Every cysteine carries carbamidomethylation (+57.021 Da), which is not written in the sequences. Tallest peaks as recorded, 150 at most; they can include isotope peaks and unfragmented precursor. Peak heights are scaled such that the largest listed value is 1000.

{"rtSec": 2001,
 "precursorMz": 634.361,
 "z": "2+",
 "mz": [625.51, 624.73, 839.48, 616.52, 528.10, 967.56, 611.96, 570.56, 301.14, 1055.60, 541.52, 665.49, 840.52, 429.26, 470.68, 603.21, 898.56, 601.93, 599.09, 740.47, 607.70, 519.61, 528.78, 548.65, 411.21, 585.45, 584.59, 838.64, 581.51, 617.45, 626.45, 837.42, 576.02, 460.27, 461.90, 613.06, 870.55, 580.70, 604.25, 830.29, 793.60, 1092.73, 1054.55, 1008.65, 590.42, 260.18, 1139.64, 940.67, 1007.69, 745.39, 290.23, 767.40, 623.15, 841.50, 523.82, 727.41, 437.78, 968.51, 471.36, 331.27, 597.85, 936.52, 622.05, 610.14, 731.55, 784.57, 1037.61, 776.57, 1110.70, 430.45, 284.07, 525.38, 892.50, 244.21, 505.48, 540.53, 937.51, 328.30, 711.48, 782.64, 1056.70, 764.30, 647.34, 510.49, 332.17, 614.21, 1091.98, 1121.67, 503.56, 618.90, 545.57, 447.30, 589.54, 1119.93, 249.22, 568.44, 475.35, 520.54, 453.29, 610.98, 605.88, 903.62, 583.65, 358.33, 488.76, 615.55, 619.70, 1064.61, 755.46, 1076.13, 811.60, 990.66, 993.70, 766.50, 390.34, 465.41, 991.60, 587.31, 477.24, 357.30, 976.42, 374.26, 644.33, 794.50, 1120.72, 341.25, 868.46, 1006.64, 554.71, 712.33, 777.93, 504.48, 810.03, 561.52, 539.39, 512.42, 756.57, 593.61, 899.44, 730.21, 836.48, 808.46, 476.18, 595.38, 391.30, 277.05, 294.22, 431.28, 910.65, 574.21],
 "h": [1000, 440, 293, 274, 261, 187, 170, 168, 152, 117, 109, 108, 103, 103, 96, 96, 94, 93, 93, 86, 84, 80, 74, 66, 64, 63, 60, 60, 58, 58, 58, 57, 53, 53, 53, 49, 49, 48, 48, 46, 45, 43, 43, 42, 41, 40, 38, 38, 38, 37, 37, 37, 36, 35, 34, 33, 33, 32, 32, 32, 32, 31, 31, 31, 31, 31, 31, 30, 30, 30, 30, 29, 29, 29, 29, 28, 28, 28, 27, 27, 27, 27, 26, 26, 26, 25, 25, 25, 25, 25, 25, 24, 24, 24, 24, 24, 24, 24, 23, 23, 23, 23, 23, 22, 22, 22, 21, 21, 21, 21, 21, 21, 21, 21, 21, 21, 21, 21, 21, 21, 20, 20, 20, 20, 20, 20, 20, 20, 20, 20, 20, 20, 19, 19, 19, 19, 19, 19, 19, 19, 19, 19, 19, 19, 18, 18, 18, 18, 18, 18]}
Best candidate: VIDFQHVKPGK (confident, 99%)
Elemental formula: C59H94N16O15 | Intensity explained: 37% | Backbone bonds with an ion: 9 of 10 | Protein: Elongation factor P (efp, A6QH73) | Position in protein: 22-32 | Protein's organism: Staphylococcus aureus | Residues the ladder does not order: V1-I2
Peak assignments: 301.14 y(3), 429.26 y(4), 665.49 y(6), 793.60 y(7), 470.68 y(8)^2, 1055.60 y(9), 328.30 b(3), 475.35 b(4), 603.21 b(5), 740.47 b(6), 839.48 b(7), 967.56 b(8), 1064.61 b(9), 1121.67 b(10), 1037.61 y(9)-18, 447.30 a(4), 528.10 y(5) or y(9)^2, 625.51 parent-18^2, 430.45 y(4) iso1, 604.25 b(5) iso1, 794.50 y(7) iso1, 840.52 b(7) iso1, 968.51 b(8) iso1, 1056.70 y(9) iso1

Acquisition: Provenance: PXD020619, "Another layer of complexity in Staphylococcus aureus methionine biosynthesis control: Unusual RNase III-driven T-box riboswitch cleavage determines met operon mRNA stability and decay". The specimen is from Staphylococcus aureus subsp. aureus str. Newman. Experimental condition: strain: Newman; material: cells; medium: chemically defined medium without methionine; treatment: methionine addition after methionine deprivation; dose: 10 mM methionine; time: 240 min after methionine addition; method: Orbitrap Elite, label-free. Enzyme used for proteolysis: trypsin. Fragmentation was carried out by CID. Fragment m/z values are accurate only to about 0.5.